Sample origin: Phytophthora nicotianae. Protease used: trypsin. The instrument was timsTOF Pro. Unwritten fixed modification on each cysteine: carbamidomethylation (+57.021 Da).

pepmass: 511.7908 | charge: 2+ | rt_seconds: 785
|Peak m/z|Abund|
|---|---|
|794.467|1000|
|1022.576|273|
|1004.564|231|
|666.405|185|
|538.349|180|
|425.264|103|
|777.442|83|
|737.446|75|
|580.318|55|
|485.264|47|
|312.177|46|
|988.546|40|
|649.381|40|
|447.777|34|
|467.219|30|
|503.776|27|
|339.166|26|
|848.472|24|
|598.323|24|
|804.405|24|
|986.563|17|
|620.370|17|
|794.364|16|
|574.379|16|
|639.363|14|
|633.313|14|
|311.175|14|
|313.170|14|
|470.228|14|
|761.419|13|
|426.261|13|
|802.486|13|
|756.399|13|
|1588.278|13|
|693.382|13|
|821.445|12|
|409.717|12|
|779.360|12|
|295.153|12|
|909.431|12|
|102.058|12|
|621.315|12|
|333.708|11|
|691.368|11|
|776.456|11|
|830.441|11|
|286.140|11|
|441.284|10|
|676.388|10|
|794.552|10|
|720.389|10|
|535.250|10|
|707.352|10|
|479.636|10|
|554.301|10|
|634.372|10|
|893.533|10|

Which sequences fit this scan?
EVGAQLLHR
Match confidence: 99%
Not ruled out: none

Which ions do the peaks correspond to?
286.140  b3
295.153  y2-NH3
312.177  y2
333.708  y5^2
339.166  b4-H2O
425.264  y3
538.349  y4
580.318  b6-H2O
598.323  b6
649.381  y5-NH3
666.405  y5
737.446  y6
777.442  y7-NH3
794.467  y7
848.472  b8
893.533  y8
1022.576  precursor

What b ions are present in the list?
b3, b6 and b8.

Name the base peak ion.
For m/z 794.467, the assignment is y7: the last 7 residues (GAQLLHR), charge 1+.

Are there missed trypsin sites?
No site was missed.